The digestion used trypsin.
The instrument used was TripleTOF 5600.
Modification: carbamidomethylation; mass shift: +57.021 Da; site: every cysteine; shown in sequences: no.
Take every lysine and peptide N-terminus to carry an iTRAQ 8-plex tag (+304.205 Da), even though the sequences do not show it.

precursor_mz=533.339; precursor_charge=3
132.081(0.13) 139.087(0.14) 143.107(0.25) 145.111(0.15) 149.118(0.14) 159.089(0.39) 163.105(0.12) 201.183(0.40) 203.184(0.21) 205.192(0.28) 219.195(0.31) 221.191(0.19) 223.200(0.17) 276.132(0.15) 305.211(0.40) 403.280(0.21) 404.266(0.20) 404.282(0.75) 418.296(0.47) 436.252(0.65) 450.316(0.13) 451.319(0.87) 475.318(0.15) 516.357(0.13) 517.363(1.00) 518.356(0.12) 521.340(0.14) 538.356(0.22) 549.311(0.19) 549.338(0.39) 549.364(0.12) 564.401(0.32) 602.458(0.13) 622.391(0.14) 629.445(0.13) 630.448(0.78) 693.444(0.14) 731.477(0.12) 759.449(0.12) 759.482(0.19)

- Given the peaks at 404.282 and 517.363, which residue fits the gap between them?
  Spacing 113.081 -> leucine or isoleucine (L/I), residue mass 113.084.

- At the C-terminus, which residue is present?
  Lysine, symbol K.

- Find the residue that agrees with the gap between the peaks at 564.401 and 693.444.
  The residue matching the gap of 129.043 is glutamate (E), residue mass 129.043.

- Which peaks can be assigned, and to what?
  517.363 b2; 451.319 y1; 630.448 b3; 404.282 b1; 305.211 cleaved tag; 564.401 y2; 693.444 y3; 602.458 a3

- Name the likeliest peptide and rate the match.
  #1 VLLFQELK [near certain]

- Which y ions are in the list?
  y1, y2 and y3.

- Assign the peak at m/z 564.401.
  m/z 564.401 = y2; the last 2 residues (LK), charge 1+.